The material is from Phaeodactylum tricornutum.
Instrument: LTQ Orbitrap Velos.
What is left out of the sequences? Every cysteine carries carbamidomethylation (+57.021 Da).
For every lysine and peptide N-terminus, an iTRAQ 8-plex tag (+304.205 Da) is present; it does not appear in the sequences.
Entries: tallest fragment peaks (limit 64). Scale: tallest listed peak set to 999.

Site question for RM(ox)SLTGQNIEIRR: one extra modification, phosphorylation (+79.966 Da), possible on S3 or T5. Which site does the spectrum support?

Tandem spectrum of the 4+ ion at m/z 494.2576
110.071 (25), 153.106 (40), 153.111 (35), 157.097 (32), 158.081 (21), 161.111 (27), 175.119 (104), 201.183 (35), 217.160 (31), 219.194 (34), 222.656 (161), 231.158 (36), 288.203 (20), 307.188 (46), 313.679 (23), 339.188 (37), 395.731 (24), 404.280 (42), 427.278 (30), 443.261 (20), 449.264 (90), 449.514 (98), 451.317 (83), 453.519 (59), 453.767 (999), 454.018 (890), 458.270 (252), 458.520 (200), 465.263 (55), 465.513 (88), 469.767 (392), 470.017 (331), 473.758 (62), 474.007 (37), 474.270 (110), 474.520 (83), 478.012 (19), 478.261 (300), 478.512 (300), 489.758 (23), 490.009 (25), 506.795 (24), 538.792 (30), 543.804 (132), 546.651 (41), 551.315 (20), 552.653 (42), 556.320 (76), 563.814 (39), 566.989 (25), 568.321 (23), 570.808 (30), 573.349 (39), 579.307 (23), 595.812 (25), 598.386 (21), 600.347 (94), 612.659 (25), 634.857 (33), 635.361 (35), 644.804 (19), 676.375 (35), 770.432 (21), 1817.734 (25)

The location is S3: RM(ox)S(ph)LTGQNIEIRR. Putting the modification on S3 matches y9++ at 543.804 and y10++ at 600.347; putting it on T5 does not.

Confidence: 0.99
Explained peaks: 175.119 (y1); 222.656 (y3++); 573.349 (y4); 543.804 (y9++); 600.347 (y10++); 231.158 (b1++); 644.804 (b8++); 427.278 (y3-NH3); 556.320 (y4-NH3); 634.857 (y11-H3PO4++); 339.188 (b3-H3PO4++); 395.731 (b4-H3PO4++); 538.792 (b7-H3PO4++); 595.812 (b8-H3PO4++); 469.767 (prec-H3PO4++++); 478.261 (prec-CH4SO++++); 489.758 (prec-H2O++++); 490.009 (prec-NH3++++); 470.017 (prec-H3PO4++++ isotope); 478.512 (prec-CH4SO++++ isotope); 635.361 (y11-H3PO4++ isotope)